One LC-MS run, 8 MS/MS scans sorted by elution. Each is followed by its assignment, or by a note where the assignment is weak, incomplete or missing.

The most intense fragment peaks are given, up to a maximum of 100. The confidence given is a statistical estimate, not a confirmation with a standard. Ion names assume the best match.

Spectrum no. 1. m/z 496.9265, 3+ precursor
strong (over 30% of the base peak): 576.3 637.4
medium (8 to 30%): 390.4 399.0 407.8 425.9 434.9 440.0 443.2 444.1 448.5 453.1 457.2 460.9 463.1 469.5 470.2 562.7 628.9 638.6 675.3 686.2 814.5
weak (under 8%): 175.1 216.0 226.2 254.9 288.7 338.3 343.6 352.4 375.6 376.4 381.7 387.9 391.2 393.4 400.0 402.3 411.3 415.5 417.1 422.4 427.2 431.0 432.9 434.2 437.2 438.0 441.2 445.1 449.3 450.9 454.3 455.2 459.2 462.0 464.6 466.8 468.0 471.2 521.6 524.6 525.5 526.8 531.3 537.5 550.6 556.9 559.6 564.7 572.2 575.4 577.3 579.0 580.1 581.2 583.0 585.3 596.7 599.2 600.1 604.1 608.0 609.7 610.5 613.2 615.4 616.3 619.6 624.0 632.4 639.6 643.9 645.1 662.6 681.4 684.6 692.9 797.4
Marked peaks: 216.0 is b2 | 407.8 is b7^2 | 457.2 is b8^2 | 576.3 is y5 | 577.3 is y5+i | 637.4 is y11^2 | 675.3 is y6 | 686.2 is b6 | 814.5 is b7
Interpretation: SQDKLNQVSNN(deam)IK
Estimated probability: 70%
Alternatives: SQDKLNQVSN(deam)NIK, 25%
Protein match: Very-long-chain 3-oxoacyl-CoA reductase (Hsd17b12, O70503)

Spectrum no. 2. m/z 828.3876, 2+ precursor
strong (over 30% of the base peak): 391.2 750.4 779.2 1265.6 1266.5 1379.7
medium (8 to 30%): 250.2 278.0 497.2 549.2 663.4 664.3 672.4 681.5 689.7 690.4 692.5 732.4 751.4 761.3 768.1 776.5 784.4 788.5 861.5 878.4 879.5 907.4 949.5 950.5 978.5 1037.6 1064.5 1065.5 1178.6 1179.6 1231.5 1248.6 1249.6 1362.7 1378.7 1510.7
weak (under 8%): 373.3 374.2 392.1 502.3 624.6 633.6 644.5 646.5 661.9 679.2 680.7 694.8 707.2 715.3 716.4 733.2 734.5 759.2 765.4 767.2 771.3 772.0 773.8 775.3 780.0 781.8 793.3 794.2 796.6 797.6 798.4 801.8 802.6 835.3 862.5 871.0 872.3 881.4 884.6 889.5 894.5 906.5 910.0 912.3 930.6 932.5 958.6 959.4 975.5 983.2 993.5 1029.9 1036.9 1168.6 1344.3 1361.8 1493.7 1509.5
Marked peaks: 250.2 is a2 | 278.0 is b2 or y2 | 391.2 is b3 or y3 | 549.2 is y5 | 663.4 is y6 | 732.4 is y7-H2O | 733.2 is y7-H2O+i | 750.4 is y7 | 751.4 is y7+i | 761.3 is b7-NH3 | 861.5 is y8-NH3 | 862.5 is y8-NH3+i | 878.4 is y8 | 889.5 is b8-NH3 | 906.5 is b8 | 932.5 is y9-NH3 | 949.5 is y9 | 975.5 is b9-H2O | 993.5 is b9 | 1064.5 is y10 | 1178.6 is y11 | 1248.6 is y12-NH3 or b12-NH3 | 1265.6 is y12 | 1378.7 is y13
Interpretation: NYISNS(fo)AQSNGTLMK
Estimated probability: 90%
Alternatives: nothing close
Backbone bonds with an ion: 9 of 14; Order not shown by the fragments: N1-Y2, G11-K15

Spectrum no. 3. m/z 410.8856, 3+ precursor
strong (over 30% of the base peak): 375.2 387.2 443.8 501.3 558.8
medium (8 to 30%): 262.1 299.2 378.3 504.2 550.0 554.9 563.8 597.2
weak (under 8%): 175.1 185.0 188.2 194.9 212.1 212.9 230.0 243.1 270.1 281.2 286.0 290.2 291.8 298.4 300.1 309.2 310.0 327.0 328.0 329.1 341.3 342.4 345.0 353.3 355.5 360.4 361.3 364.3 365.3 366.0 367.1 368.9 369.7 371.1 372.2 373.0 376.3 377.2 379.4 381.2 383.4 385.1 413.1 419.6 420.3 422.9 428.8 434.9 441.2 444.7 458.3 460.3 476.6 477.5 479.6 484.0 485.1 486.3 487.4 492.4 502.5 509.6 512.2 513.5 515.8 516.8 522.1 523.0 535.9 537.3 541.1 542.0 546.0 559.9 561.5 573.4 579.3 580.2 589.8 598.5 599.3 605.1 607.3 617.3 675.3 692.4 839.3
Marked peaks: 175.1 is y1 | 230.0 is b2 | 262.1 is y2 | 345.0 is b3 | 375.2 is y3 | 376.3 is y3+i | 378.3 is y6-H2O^2 | 387.2 is y6^2 | 443.8 is y7^2 | 501.3 is y8^2 | 504.2 is y4 | 550.0 is y9-H2O^2 | 558.8 is y9^2 | 597.2 is b5-NH3 | 617.3 is y5
Interpretation: NN(deam)DIRLELSR
Estimated probability: 85%
Alternatives: N(deam)NDIRLELSR, 15%
Backbone bonds with an ion: 9 of 9; Order not shown by the fragments: none

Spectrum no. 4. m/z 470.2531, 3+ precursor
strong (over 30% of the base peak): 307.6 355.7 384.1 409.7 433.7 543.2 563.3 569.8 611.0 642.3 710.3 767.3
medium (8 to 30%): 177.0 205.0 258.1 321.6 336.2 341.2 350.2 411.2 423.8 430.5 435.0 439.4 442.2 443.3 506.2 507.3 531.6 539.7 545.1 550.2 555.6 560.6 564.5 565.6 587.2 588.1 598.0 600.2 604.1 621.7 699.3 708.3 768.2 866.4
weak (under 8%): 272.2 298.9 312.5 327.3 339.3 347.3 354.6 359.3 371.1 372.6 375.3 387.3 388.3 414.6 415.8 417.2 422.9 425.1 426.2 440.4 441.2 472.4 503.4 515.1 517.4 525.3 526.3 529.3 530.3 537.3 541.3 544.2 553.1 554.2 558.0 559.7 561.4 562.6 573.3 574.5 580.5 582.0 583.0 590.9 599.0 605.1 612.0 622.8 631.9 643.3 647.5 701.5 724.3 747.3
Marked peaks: 321.6 is b6^2 | 341.2 is b7-H2O^2 or b3-H2O | 350.2 is b7^2 | 355.7 is y6^2 | 384.1 is y7^2 | 423.8 is b8^2 | 433.7 is y8^2 | 543.2 is b5 | 544.2 is b5+i | 563.3 is y5 | 604.1 is y11^2 | 642.3 is b6 | 643.3 is b6+i | 699.3 is b7 | 710.3 is y6 | 767.3 is y7 | 768.2 is y7+i | 866.4 is y8
Interpretation: SDRLAVGFS(fo)TTVK
Estimated probability: 60%
Alternatives: SDRLAVGFST(fo)TVK, 20%; SDRLAVGFSTT(fo)VK, 10%

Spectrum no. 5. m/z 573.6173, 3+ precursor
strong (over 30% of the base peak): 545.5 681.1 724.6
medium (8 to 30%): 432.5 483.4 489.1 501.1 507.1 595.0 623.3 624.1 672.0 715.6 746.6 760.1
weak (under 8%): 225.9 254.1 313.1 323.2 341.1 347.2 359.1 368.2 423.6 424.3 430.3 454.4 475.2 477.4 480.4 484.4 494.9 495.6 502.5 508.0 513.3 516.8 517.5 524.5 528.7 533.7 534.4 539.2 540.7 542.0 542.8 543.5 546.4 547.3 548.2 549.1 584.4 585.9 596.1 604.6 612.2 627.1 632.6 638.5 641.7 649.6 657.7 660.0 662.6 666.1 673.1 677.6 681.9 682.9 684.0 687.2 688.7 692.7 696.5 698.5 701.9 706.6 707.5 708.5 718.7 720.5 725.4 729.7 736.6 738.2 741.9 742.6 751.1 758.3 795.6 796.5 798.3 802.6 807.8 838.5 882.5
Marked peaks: 254.1 is b3-H2O | 341.1 is b4-H2O | 432.5 is y7^2 | 483.4 is y13^3 | 489.1 is y8^2 | 501.1 is y14-H2O^3 | 507.1 is y14^3 | 545.5 is y9^2 | 595.0 is y10^2 | 612.2 is b7-H2O | 672.0 is y12-H2O^2 | 681.1 is y12^2 | 715.6 is b14^2 or y13-H2O^2 | 724.6 is y13^2 | 760.1 is y14^2
Interpretation: EAASN(deam)GVLIQMEKGDR
Estimated probability: 98%
Alternatives: nothing close
Backbone bonds with an ion: 7 of 15; Order not shown by the fragments: E1-A2, N5-G6, Q10-R16

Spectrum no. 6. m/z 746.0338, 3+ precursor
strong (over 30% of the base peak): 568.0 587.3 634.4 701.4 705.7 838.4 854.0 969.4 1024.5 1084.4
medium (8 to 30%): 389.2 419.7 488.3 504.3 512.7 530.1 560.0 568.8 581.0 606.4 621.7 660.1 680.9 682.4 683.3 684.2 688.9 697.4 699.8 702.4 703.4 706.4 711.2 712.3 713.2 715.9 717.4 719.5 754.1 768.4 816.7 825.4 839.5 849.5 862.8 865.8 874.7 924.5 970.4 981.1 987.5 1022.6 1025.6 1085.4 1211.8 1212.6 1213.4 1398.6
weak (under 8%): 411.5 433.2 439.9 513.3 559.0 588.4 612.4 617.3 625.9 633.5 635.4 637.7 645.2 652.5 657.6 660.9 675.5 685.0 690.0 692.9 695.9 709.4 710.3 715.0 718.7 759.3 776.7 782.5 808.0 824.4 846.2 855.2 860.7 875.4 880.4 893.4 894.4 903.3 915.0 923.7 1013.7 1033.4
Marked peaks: 389.2 is y3 | 488.3 is y4 | 512.7 is b13^3 or y8^2 | 530.1 is b5 | 568.0 is y9-H2O^2 | 587.3 is y5 | 588.4 is y5+i | 660.1 is y16^3 | 699.8 is b12^2 | 701.4 is y6 | 702.4 is y6+i | 712.3 is a7 | 759.3 is b13-H2O^2 | 768.4 is b13^2 | 825.4 is b14^2 | 838.4 is y7 | 839.5 is y7+i | 854.0 is y14^2 | 865.8 is b15-H2O^2 | 924.5 is b16^2 | 981.1 is b17^2 | 1022.6 is b18-H2O^2 | 1024.5 is y8 | 1025.6 is y8+i | 1084.4 is b10 | 1085.4 is b10+i | 1212.6 is b11 | 1213.4 is b11+i | 1398.6 is b12
Interpretation: GNSDRPLN(deam)DNQWHNVVITR
Estimated probability: 55%
Alternatives: GNSDRPLNDN(deam)QWHNVVITR, 35%

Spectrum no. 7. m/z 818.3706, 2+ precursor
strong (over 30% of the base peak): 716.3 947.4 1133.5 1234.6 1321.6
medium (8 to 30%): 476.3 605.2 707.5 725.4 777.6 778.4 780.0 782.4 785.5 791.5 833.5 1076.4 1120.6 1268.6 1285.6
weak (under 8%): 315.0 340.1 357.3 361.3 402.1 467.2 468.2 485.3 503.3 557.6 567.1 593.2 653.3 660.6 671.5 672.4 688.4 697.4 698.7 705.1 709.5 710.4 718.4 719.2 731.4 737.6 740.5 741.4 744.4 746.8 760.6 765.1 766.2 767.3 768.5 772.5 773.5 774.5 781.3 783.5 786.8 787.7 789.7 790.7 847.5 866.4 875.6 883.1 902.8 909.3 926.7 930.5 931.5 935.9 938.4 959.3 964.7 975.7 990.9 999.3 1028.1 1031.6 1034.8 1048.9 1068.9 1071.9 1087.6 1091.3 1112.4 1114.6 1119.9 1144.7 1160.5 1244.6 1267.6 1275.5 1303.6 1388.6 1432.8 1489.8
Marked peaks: 361.3 is y3 | 402.1 is b4 | 476.3 is y4 | 485.3 is b5-H2O | 503.3 is b5 | 605.2 is y5 | 716.3 is y13-H2O^2 | 718.4 is y6 | 725.4 is y13^2 | 833.5 is y7 | 930.5 is y8-NH3 | 947.4 is y8 | 1076.4 is y9 | 1133.5 is y10 | 1160.5 is b11 | 1234.6 is y11 | 1275.5 is b12 | 1303.6 is y12-H2O | 1321.6 is y12 | 1388.6 is b13
Interpretation: GEQSTGENS(fo)LEDLTK
Estimated probability: 90%
Alternatives: nothing close
Backbone bonds with an ion: 12 of 14; Order not shown by the fragments: G1-E2, T14-K15

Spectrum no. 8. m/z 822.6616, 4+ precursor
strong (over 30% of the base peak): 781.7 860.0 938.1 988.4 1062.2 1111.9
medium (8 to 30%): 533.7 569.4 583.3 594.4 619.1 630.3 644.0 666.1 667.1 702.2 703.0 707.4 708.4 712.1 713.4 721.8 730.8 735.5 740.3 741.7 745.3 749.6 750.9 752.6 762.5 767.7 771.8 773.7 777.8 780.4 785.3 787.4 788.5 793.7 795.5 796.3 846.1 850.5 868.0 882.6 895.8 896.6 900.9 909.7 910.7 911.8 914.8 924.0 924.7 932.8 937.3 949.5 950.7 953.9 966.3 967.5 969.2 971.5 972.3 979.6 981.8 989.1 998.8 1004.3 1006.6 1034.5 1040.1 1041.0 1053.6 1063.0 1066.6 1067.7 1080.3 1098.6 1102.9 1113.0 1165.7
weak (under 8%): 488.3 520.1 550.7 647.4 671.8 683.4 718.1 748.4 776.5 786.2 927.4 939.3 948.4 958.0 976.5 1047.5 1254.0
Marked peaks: 776.5 is b16-H2O^2 | 860.0 is y14^2 | 909.7 is y15^2 | 914.8 is b18^2 | 938.1 is y16^2 | 949.5 is b10-H2O | 988.4 is y17^2 | 1062.2 is y18^2 | 1066.6 is b11 | 1067.7 is b11+i | 1111.9 is y19^2 | 1165.7 is b12
Interpretation: GIEASHSDLGVVFTGVET(fo)MASYEEVLHLLR
Estimated probability: 20%
Alternatives: GIEASHSDLGVVFTGVETMAS(fo)YEEVLHLLR, 15%; anything else, 65%

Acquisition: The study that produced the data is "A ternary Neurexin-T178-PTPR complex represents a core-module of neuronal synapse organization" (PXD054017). The study's record names Mus musculus and Rattus norvegicus. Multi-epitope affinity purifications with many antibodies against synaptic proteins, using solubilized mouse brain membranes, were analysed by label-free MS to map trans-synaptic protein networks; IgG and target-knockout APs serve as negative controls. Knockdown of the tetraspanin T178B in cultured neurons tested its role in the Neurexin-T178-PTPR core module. Brain or neuron membrane fractions solubilized in CL-91, affinity-purified, run briefly on SDS-PAGE, lanes cut in two sections, in-gel trypsin digest; nanoLC C18, acetic acid/acetonitrile gradient, Orbitrap Elite (CID top10) or Q Exactive HF-X (HCD top25), positive mode. Peptides were generated by digestion with trypsin. Expect fragment mass errors of up to 0.5 m/z.